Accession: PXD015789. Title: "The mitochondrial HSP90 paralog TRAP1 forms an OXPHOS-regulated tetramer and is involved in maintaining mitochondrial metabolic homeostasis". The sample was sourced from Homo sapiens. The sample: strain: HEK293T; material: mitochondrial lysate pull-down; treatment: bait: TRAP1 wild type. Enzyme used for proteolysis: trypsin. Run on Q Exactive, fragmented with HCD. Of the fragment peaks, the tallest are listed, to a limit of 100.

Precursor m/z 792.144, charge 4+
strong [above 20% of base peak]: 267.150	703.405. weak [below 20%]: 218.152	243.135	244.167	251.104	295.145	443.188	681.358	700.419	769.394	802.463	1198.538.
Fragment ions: 218.152: y(2); 267.150: a(2); 295.145: b(2); 703.405: y(6); 802.463: y(7)
Interpretation: FFEDYGLFMREGIVTATEQEVKEDIAK
Reliability: 60%